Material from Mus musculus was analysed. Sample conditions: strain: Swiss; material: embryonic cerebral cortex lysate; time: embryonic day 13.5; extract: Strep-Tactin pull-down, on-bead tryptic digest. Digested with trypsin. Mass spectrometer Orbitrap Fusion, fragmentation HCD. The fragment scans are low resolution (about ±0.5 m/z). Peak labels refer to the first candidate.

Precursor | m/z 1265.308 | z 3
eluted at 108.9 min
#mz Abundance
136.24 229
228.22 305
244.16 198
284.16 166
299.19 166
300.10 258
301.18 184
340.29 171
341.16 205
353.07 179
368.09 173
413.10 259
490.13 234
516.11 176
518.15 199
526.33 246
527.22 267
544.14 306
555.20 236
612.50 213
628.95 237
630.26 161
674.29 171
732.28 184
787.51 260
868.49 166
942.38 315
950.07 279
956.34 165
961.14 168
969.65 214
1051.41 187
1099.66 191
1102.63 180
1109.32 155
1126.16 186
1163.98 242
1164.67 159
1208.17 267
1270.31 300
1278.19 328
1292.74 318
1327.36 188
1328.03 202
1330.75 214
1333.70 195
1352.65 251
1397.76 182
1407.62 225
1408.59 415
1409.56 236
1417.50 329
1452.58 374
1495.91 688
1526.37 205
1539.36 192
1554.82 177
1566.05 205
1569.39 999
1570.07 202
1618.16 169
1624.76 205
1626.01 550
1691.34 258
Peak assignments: 244.16 y2 +PK | 516.11 y5 +NSA | 942.38 y17^2 | 1099.66 y20^2 +QEG | 1163.98 y21^2 +Q | 1408.59 y25^2 | 1452.58 y26^2 +S | 1495.91 y27^2 +S | 1569.39 y28^2 +F | 1626.01 y29^2 +I | 1691.34 y30^2 +M | 228.22 b2 +IN | 413.10 b4 +NA | 544.14 b5 +M | 956.34 b17^2 | 1328.03 b24^2 | 1352.65 y12-NH3 | 527.22 b5-NH3
Ranked matches: {"INNAMIFSSYVVEQQEGLNAESQTLREILNSAPK": 0.90}
Mods: none; Theoretical neutral mass: 3792.8993 Da; Protein: Zinc finger protein 462 (Znf462, B1AWL2); Residues the ladder does not order: I1-N2, N3-A4, Y10-E13, Q15-G17, L18-T24, L25-L29, N30-A32, P33-K34